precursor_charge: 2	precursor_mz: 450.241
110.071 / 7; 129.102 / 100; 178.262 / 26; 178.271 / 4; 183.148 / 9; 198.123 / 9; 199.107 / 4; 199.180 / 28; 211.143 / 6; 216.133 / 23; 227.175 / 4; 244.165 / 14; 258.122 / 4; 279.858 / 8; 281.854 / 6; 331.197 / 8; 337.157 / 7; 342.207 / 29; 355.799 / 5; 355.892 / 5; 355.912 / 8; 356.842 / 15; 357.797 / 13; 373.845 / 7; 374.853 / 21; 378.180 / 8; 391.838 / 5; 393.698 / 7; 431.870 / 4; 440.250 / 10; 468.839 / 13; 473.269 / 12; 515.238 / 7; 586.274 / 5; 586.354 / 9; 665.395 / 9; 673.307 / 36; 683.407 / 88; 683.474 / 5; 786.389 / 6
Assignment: IISAHGC[+71.0371]K (prob. 0.75); alternatively none of these (prob. 0.25)
Ion assignments: y1-H2O at 129.102 | y6 at 673.307 | a2 at 199.180 | y3 at 378.180 | y7 2+ at 393.698 | Imm-H at 110.071 | y6 2+ at 337.157 | y4 at 515.238 | y7 at 786.389 | y5 at 586.274 | b2 at 227.175 | y4 2+ at 258.122

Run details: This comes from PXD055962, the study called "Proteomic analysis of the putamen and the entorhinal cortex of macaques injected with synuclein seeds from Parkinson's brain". Baboons were injected in the striatum with small or large alpha-synuclein proteopathic seeds purified from Parkinson's disease brains to study prion-like spreading in primates. Proteomics of the putamen (local) and entorhinal cortex (distant) was performed to assess temporal and spatial responses to seed injection. Sample conditions: organism: Papio (baboon). Protease: trypsin. Acquisition: HCD on Orbitrap Fusion Lumos.